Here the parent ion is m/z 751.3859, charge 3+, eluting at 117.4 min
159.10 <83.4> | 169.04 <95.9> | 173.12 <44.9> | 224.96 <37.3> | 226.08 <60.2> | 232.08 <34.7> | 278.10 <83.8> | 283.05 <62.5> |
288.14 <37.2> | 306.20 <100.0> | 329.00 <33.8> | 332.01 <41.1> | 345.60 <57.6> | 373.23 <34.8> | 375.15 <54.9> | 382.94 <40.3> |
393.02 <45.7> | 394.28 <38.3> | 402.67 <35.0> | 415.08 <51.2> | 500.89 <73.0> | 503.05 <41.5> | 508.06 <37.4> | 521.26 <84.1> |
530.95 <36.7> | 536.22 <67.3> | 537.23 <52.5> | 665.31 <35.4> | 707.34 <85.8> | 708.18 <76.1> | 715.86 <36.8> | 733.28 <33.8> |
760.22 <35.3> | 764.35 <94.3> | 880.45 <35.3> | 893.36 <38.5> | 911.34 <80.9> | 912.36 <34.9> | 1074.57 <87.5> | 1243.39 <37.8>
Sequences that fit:
- [Carbamidomethyl]-TFSQWVFGPAYFVEYLIK, probability 0.75
- other, probability 0.25
Assigned peaks:
a2 278.10
b2 306.20
y3 373.23
y6++ 382.94
b3 393.02
b4 521.26
y4 536.22
y5 665.31
b5 707.34
y6 764.35
y7 911.34
y7 isotope 912.36
y8 1074.57

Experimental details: Digested with trypsin. Ions fragmented via HCD. Fragment m/z values are accurate only to about 0.5.